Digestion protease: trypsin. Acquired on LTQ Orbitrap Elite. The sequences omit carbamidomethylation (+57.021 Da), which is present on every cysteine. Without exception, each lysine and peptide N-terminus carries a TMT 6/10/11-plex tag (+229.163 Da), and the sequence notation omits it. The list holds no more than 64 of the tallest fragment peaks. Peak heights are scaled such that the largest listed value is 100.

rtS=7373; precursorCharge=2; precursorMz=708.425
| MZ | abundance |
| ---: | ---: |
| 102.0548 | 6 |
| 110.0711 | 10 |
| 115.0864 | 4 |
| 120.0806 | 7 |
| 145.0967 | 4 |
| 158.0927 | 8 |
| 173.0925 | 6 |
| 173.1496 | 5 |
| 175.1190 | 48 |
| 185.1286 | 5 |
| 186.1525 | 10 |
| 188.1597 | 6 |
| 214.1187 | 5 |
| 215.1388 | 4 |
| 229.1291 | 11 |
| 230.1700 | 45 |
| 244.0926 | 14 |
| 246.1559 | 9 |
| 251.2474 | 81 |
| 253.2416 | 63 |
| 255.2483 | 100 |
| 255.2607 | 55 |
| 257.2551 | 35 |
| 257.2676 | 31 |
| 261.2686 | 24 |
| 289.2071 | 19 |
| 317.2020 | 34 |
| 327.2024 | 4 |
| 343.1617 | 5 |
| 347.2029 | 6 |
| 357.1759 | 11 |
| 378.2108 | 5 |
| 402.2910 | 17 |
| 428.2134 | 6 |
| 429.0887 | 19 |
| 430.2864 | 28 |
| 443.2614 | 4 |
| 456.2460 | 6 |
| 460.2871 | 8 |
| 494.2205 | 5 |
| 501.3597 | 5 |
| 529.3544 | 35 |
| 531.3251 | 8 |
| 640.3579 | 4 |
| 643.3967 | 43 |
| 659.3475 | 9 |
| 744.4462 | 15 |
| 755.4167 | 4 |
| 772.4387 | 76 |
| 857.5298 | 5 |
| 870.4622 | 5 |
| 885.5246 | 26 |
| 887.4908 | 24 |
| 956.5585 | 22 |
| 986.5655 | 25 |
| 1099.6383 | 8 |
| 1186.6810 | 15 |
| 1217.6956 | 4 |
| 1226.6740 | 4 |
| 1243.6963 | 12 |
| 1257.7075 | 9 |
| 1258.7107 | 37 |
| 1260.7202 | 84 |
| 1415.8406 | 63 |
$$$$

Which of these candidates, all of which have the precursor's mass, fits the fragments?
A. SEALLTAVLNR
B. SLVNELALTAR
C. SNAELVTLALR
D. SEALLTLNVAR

Choice B, SLVNELALTAR. b and y ion matches: 3 for A, 15 for B, 3 for C and 4 for D.

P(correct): 99%
Peak assignments: 175.1190: y1; 246.1559: y2; 347.2029: y3; 460.2871: y4; 531.3251: y5; 887.4908: y8; 986.5655: y9; 1099.6383: y10; 317.2020: b1; 430.2864: b2; 529.3544: b3; 643.3967: b4; 772.4387: b5; 885.5246: b6; 956.5585: b7; 158.0927: y1-NH3; 229.1291: y2-NH3; 443.2614: y4-NH3; 870.4622: y8-NH3; 755.4167: b5-NH3; 289.2071: a1; 402.2910: a2; 501.3597: a3; 744.4462: a5; 857.5298: a6; 1415.8406: prec; 327.2024: int. LVN; 343.1617: int. VNE; 357.1759: int. NEL; 428.2134: int. NELA; 456.2460: int. LVNE; 102.0548: imm E; 230.1700: whole tag